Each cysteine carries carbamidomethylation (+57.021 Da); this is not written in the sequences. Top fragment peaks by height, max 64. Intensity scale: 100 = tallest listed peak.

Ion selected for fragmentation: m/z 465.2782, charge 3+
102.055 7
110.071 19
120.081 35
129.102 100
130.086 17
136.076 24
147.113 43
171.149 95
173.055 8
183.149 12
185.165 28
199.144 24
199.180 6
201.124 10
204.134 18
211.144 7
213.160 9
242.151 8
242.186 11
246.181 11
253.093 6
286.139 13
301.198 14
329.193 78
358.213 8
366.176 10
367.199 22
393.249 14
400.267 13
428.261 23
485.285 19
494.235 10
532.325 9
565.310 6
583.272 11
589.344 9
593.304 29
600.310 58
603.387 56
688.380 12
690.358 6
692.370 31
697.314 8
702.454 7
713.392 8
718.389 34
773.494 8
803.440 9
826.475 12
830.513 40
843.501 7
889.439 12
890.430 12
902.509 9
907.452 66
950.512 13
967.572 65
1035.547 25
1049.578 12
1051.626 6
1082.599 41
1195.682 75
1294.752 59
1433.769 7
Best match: VVIDHGAVPIFVK
Certainty: very strong
Could also be: nothing close
Chemical formula: C67H108N16O16
Theoretical neutral mass: 1392.8129 Da
Error: -0.1 ppm
Cleavages seen: 11 of 12
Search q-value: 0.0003
Neutral mass: 1392.813 Da
Peak labels: 129.102 = y1-H2O, 171.149 = a2, 1195.682 = y11, 967.572 = y9, 1294.752 = y12, 603.387 = y5, 147.113 = y1, 1082.599 = y10, 830.513 = y8, 120.081 = F immonium, 692.370 = b7, 185.165 = int VI-CO, 199.144 = b2, 110.071 = H immonium, 130.086 = y1-NH3, 393.249 = y3, 183.149 = int PI-CO, 246.181 = y2, 366.176 = int IDH, 589.344 = y11-H2O²⁺, 213.160 = int VI, 773.494 = y7, 358.213 = int PIF, 211.144 = int PI, 702.454 = y6, 253.093 = int DH

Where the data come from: The specimen is from Nicotiana benthamiana. Recorded for this sample: material: leaf nuclear fractions and isolated Cajal bodies; extract: fluorescence-activated sorted nuclei and particles, crosslink reversed; method: label-free, Orbitrap Exploris 480, top20 HCD; pooled peak list. Proteolysis: trypsin. The software merged each recognised isotope cluster into one peak at charge 1.